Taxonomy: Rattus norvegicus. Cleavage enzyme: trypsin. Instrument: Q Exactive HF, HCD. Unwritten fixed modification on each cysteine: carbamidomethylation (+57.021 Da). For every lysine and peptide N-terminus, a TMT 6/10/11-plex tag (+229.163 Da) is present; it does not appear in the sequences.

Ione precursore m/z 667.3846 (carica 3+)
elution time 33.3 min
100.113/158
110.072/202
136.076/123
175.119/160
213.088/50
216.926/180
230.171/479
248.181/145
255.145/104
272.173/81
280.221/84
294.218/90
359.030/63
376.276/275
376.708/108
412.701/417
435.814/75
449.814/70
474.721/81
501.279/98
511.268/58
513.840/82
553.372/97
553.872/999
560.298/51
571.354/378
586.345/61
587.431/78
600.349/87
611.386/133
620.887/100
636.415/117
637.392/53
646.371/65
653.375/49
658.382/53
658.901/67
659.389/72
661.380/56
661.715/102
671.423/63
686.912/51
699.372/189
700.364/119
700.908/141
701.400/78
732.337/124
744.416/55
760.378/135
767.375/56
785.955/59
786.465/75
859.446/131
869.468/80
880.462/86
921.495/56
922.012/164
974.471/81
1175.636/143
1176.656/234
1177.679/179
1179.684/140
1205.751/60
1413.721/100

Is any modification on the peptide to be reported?
No reportable modification.

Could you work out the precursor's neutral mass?
1999.132 Da, found by subtracting 1.00728 from the m/z and multiplying the difference by 3.

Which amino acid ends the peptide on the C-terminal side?
R = arginine.

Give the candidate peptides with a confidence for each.
KPTLQDVCVAASPR
Confidence: confident
Competing matches: none

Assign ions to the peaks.
cleaved tag: 230.171
b6++: 571.354
y1: 175.119
b8++: 700.908
y7: 760.378
y8: 859.446
y2-NH3: 255.145
precursor-NH3+++: 661.715
b7++: 620.887
y13: 1413.721
y5: 501.279
b1++: 294.218
y6: 600.349
b5++: 513.840
y2: 272.173
y9: 974.471
b1: 587.431
b4++: 449.814
b10++: 785.955
precursor-H2O+++: 661.380

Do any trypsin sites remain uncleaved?
No missed cleavages.

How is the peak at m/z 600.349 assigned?
m/z 600.349 = y6; the last 6 residues (VAASPR), charge 1+.

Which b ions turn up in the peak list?
b1, b4, b5, b6, b7, b8 and b10.

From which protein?
General transcription factor 3C polypeptide 1 (Gtf3c1, Q63505), residues 1882 to 1895.